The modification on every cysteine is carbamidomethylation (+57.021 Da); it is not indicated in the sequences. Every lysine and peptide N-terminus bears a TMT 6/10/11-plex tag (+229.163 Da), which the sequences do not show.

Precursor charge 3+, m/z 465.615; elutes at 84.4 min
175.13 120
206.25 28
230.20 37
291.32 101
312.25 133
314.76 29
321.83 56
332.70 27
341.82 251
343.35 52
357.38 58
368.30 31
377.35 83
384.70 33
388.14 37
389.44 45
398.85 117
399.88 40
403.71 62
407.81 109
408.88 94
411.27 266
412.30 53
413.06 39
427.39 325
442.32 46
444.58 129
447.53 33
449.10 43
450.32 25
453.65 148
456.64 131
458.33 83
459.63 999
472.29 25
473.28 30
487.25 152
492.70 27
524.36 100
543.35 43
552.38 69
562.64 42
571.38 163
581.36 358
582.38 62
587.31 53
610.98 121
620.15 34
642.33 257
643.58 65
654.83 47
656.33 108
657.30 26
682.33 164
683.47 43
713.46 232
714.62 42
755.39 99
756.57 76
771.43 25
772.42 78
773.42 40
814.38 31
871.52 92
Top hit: IVEAATGLVHR
Est. probability: 0.99
Next best: none close
Explained intensity: 67%; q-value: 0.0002; Protein's organism: Paratrimastix pyriformis; Measured neutral mass: 1393.823 Da
Explained peaks:
| m/z | ion |
|---|---|
| 459.63 | precursor-H2O+++ |
| 581.36 | y5 |
| 427.39 | b7-H2O++ |
| 411.27 | y3 |
| 642.33 | b4 |
| 341.82 | y6++ |
| 713.46 | b5 |
| 682.33 | y6 |
| 571.38 | b3 |
| 312.25 | y2 |
| 610.98 | b10++ |
| 175.13 | y1 |
| 398.85 | b6-H2O++ |
| 407.81 | b6++ |
| 291.32 | y5++ |
| 524.36 | y4 |
| 871.52 | b7 |
| 377.35 | y7++ |
| 582.38 | y5 13C |
| 357.38 | b5++ |
| 412.30 | y3 13C |
| 343.35 | b1 |
| 442.32 | b2 |
| 543.35 | a3 |
| 683.47 | y6 13C |
| 714.62 | b5 13C |

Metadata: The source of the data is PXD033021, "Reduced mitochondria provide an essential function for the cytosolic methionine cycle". Sampled organism(s): Paratrimastix pyriformis. Recorded for this sample: material: cells; tmt channels: differential centrifugation subcellular fractions (LOPIT). Protease used: trypsin. Mass spectrometer Orbitrap Fusion, fragmentation CID. Low-resolution MS/MS; allow 0.5 m/z on fragment masses.